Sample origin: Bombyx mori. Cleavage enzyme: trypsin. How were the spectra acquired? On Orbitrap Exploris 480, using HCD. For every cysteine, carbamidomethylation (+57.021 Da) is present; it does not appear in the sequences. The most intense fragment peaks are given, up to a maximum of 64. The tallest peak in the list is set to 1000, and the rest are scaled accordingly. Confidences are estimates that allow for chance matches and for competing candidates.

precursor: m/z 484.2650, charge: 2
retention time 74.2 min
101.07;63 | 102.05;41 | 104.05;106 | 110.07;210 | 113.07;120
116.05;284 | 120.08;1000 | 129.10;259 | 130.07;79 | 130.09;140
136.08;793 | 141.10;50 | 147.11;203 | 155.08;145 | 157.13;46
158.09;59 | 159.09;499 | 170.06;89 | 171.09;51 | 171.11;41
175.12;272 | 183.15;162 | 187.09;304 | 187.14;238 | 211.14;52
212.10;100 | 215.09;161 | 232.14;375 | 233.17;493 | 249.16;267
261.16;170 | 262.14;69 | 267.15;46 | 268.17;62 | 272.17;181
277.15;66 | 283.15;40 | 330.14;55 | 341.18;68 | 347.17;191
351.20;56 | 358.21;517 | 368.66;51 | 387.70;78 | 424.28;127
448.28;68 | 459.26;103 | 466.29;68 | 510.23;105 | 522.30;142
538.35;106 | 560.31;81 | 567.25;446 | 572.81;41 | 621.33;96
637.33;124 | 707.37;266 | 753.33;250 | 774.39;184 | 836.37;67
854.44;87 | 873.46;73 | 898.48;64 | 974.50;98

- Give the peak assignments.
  [(147.11, "y1"), (358.21, "y3"), (459.26, "y4"), (560.31, "y5"), (854.44, "y7"), (261.16, "b2"), (707.37, "b6"), (129.10, "y1-H2O"), (130.09, "y1-NH3"), (341.18, "y3-NH3"), (233.17, "a2"), (120.08, "imm F")]

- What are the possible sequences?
  LFFTTPNK
Probability correct: 99%

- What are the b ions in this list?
  b2 and b6.

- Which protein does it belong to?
  Ubiquinone biosynthesis O-methyltransferase, mitochondrial (coq3, A0A8R1WL92), residues 208 to 215.

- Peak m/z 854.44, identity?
  Identity of m/z 854.44: y7 - the last 7 residues (FFTTPNK), charge 1+.

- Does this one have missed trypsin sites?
  None were missed.